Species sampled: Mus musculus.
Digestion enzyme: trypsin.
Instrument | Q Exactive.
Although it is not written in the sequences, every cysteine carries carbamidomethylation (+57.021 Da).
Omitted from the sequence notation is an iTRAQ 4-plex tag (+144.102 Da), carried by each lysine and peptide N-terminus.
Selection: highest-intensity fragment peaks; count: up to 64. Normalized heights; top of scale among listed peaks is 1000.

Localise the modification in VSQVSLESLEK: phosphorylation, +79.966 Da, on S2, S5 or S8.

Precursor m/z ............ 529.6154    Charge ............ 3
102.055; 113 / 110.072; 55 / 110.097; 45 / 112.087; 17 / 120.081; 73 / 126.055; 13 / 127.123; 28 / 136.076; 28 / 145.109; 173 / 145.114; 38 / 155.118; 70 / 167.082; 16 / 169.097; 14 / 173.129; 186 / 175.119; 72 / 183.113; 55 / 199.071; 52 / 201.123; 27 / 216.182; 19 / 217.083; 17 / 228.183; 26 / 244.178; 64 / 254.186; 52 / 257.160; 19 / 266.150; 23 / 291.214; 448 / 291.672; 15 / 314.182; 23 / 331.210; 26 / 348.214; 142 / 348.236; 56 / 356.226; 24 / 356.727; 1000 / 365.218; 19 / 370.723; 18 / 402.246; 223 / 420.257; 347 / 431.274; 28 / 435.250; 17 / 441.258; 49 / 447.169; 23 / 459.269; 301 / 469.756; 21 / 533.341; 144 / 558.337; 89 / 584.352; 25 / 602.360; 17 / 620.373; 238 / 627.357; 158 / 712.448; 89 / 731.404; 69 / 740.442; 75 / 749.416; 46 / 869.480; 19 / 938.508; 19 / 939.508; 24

The modification sits at S5, so the peptide is VSQVS[+79.9663]LESLEK. Agreement with b2+ at 331.210, b3+ at 459.269 and b4+ at 558.337 is found for S5 but not for S2. On the basis of y4+ at 620.373 and y5+ at 749.416, the site that fits is S5, not S8.

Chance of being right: 99%
Peak annotations: 291.214 y1+ +K, 420.257 y2+ +E, 533.341 y3+ +L, 620.373 y4+ +S, 749.416 y5+ +E, 244.178 b1+ +V, 331.210 b2+ +S, 459.269 b3+ +Q, 558.337 b4+ +V, 402.246 y2-H2O+, 602.360 y4-H2O+, 731.404 y5-H2O+, 441.258 b3-H2O+, 627.357 b5-H3PO4+, 740.442 b6-H3PO4+, 869.480 b7-H3PO4+, 216.182 a1+, 431.274 a3+, 173.129 internal SL-CO, 183.113 internal SL-H2O, 199.071 internal ES-H2O, 201.123 internal SL, 217.083 internal ES, 102.055 immonium E, 145.109 intact tag